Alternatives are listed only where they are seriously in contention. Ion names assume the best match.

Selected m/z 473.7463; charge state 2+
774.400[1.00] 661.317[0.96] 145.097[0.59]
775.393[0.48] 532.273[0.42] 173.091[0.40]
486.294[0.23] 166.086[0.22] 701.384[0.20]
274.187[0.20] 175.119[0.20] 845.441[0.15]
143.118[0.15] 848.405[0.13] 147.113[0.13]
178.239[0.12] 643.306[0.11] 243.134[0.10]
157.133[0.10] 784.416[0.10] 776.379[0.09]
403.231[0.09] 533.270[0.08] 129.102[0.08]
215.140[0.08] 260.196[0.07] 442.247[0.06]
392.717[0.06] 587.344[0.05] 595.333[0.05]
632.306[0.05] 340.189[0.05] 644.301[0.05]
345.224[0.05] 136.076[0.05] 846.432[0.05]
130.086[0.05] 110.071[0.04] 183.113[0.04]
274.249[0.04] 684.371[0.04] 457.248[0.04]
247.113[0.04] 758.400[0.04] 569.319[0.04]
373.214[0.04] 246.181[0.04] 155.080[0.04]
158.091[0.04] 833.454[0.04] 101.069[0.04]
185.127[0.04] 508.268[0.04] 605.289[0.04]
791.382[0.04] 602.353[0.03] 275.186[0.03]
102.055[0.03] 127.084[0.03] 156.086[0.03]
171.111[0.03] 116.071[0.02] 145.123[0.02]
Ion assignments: {"immonium E": 102.06, "a2": 145.10, "b2-H2O": 155.08, "y1-NH3": 158.09, "b2": 173.09, "y1": 175.12, "internal-IE-CO": 215.14, "internal-IE": 243.13, "y2": 274.19, "y3": 403.23, "y4": 532.27, "y5-H2O": 643.31, "y5": 661.32, "y6": 774.40, "y7": 845.44}
Proposed sequence: TAIEEEVR - 99%
PTMs: none | Chemical formula: C39H67N11O16 | Theoretical neutral mass: 945.4767 Da | Mass error: +1.4 ppm | Bonds covered: 7 of 7 | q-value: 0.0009 | Protein: Uncharacterized protein (I4F81_001090, A0ACC3BL97) | Residues whose order the peaks leave open: none

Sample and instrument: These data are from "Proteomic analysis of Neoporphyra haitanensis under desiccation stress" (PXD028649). Sample organism: Pyropia haitanensis. Recorded for this sample: material: thalli; treatment: desiccation to 5% relative water content. Proteolytic enzyme: trypsin. Fragmentation: HCD; instrument: Orbitrap Fusion Lumos.